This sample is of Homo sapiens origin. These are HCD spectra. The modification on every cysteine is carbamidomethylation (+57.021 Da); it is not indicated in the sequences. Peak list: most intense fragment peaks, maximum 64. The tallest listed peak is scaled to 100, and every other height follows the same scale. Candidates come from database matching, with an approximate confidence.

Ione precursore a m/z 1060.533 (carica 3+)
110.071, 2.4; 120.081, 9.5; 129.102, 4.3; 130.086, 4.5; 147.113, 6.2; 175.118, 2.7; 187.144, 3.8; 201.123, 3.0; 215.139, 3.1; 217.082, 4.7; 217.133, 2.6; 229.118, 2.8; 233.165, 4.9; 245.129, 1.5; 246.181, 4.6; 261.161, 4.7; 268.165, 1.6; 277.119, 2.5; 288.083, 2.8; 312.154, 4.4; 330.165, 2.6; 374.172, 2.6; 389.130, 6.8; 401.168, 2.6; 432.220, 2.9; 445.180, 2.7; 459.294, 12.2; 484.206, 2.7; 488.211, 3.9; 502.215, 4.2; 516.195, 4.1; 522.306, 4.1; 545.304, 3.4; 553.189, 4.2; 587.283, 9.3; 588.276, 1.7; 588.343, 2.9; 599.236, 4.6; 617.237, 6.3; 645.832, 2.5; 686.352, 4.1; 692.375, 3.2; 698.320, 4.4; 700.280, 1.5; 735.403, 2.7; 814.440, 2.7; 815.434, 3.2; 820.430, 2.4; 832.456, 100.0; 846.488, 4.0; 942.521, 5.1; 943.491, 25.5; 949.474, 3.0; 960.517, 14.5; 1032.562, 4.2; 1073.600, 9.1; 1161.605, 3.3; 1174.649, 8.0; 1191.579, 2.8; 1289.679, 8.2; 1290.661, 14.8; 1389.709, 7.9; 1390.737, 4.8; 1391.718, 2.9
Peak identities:
147.113	y(1)+
246.181	y(2)+
459.294	y(4)+
588.343	y(5)+
735.403	y(6)+
832.456	y(7)+
960.517	y(8)+
1073.600	y(9)+
1174.649	y(10)+
1289.679	y(11)+
522.306	b(5)+
846.488	b(8)+
1032.562	b(9)+
1161.605	b(10)+
1290.661	b(11)+
645.832	b(11)++
1389.709	b(12)+
129.102	y(1)-H2O+
130.086	y(1)-NH3+
814.440	y(7)-H2O+
815.434	y(7)-NH3+
942.521	y(8)-H2O+
943.491	y(8)-NH3+
268.165	b(3)-H2O+
686.352	b(12)-H2O++
187.144	internal TL-CO
201.123	internal VT
215.139	internal TL
217.082	internal TD
217.133	internal PF-CO
229.118	internal EV
245.129	internal PF
277.119	internal FE
288.083	internal DGD
312.154	internal EVT-H2O
330.165	internal EVT
374.172	internal PFE
389.130	internal TDGD
401.168	internal DGDL
488.211	internal PFEN
587.283	internal PFENV
110.071	imm(H)
120.081	imm(F)
Ranked matches:
  VSVVHPNLWEEVTDGDLDTLQPFENVVK (0.99)
PTMs: none
Formula: C143H219N35O47
Theoretical neutral mass: 3178.5823 Da
Matched intensity: 82%
Bonds covered: 16 of 27
Source protein: Retroviral-like aspartic protease 1 (ASPRV1, Q53RT3)
Residues: 217-244
Neutral mass: 3178.577 Da
Residues whose order the peaks leave open: V1-H5, P6-L8, T13-L17, N25-V26